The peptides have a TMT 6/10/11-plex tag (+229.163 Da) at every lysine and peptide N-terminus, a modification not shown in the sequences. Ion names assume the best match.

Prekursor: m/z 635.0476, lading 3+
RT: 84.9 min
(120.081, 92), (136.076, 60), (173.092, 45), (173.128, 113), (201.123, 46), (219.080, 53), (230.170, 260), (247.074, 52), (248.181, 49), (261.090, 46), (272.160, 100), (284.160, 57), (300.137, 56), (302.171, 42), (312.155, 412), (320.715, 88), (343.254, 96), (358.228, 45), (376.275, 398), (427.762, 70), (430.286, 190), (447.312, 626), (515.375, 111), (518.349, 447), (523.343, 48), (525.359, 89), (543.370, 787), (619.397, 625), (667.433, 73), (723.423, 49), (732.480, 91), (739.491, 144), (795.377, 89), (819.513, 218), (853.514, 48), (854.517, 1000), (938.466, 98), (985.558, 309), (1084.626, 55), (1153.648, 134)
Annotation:
- 173.092: internal TA
- 173.128: internal SI-CO
- 201.123: internal SI
- 219.080: internal DM-CO
- 230.170: intact tag
- 247.074: internal DM
- 284.160: internal SIT-H2O
- 302.171: internal SIT
- 312.155: internal PVD
- 343.254: b1
- 358.228: y5-NH3++
- 376.275: y1
- 430.286: b2
- 447.312: y2
- 515.375: a3
- 518.349: y3
- 525.359: b3-H2O
- 543.370: b3
- 619.397: y4
- 732.480: y5
- 739.491: b5
- 819.513: y6
- 854.517: b6
- 985.558: b7
- 1084.626: b8
- 1153.648: b9-H2O
Match: ISIPVDMVSITAAK (high, 99%)
Formula: C80[13C]8H153N17[15N]2O24S; Bonds covered: 12 of 13; Species: Equus caballus; Neutral mass: 1902.121 Da; Order not fixed by the main ion series: P4-V5

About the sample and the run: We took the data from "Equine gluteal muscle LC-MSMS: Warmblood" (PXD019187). The material is from Equus caballus. Conditions of this sample: strain: Warmblood; material: gluteus medius muscle; mixed groups: myofibrillar myopathy and control horses in one TMT10 set; extract: RIPA buffer protein extract, tryptic peptides. The protease used was trypsin. The instrument was Q Exactive HF.